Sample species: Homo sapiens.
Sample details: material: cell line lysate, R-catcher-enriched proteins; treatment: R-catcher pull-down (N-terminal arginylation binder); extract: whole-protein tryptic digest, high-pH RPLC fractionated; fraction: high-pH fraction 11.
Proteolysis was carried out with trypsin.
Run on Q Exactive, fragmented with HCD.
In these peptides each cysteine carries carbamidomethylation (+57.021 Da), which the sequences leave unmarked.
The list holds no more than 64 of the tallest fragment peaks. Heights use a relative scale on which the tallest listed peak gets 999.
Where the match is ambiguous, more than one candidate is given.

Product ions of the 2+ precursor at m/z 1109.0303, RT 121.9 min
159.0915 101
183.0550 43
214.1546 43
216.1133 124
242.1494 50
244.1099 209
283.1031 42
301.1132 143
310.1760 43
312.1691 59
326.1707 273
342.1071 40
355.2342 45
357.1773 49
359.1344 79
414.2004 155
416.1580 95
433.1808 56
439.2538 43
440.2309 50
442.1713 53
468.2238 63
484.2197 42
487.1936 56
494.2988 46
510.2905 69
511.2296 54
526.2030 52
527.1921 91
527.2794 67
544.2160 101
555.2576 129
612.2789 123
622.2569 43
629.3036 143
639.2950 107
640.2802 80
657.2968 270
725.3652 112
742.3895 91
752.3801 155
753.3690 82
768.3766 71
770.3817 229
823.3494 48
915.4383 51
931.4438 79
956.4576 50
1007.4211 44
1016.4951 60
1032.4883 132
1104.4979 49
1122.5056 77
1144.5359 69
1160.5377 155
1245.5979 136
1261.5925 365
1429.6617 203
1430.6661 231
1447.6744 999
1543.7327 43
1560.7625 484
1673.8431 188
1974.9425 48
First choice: unidentified
Neutral mass: 2216.046 Da